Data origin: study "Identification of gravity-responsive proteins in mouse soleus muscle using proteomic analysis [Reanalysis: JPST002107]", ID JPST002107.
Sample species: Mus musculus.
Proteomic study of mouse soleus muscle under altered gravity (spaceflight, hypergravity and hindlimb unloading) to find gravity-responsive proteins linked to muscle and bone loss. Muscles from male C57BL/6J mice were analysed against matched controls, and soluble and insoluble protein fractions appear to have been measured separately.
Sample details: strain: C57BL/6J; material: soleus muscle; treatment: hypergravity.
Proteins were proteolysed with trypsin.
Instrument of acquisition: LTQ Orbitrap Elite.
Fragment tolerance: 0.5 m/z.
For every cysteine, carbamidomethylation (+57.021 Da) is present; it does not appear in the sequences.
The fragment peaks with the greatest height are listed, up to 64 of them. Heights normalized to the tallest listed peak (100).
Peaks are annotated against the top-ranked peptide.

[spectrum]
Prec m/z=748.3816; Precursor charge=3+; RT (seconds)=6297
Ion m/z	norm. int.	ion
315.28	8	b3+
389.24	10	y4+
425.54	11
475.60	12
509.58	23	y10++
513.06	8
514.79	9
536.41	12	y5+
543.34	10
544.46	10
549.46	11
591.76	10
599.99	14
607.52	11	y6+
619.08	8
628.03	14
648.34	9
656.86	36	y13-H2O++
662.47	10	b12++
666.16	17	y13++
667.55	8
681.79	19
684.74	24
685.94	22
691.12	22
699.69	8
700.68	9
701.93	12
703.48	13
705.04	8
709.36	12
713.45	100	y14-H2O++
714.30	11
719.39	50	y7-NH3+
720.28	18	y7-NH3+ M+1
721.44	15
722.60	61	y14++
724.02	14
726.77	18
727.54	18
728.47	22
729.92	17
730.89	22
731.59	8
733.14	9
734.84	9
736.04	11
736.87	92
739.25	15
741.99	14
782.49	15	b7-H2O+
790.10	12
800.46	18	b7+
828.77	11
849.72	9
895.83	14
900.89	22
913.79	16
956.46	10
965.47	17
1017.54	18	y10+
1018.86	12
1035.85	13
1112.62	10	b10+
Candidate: (carb)-GTLEDQIIQANPALEAFGNAK (probable, 85%); or anything else (unlikely, 15%)
Modified residues: carbamylation on the N-terminus; Elemental formula: C97H155N27O34; Mass error: -0.0 ppm; Explained intensity: 37%; Residues whose order the peaks leave open: G1-L3, E4-I7, Q9-A10, A13-E15, G18-K21